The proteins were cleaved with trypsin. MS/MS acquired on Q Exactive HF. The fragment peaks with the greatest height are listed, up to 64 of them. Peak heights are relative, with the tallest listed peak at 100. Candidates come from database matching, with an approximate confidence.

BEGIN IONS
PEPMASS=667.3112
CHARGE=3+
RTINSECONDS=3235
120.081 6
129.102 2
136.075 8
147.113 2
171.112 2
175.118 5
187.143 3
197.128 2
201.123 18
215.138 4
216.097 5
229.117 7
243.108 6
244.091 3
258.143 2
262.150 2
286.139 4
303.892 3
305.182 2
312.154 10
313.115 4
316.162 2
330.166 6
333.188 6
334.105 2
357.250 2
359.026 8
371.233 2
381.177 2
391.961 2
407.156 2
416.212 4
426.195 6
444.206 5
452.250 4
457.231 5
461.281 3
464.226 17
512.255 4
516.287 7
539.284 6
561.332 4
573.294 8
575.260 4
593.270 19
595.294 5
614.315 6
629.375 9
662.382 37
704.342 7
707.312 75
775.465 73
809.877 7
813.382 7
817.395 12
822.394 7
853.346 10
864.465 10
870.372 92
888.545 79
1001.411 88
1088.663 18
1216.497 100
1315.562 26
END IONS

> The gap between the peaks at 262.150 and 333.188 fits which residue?
A difference of 71.038 is observed; it matches alanine (A), residue mass 71.037.

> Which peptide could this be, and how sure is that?
DLTLNGAVSQMYNEMASR [high]; or DLTNLGAVSQMYNEMASR [very low]
The peaks leave doubt about the order of one residue pair.

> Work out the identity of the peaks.
1216.50 → y10
870.37 → y7
1001.41 → y8
707.31 → y6
1315.56 → y11
593.27 → y5
201.12 → a2
464.23 → y4
312.15 → b3-H2O
853.35 → y7-NH3
136.08 → imm. Y
229.12 → b2
539.28 → b5-H2O
333.19 → y3
243.11 → int. NGA
330.17 → b3
614.32 → b6
175.12 → y1
216.10 → int. SQ
575.26 → y5-H2O
215.14 → int. LT
187.14 → int. LT-CO
244.09 → int. NE
262.15 → y2
316.16 → y3-NH3
171.11 → int. AV
197.13 → int. LT-H2O
407.16 → int. YNE
258.14 → int. AVS

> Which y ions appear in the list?
y1, y2, y3, y4, y5, y6, y7, y8, y10 and y11.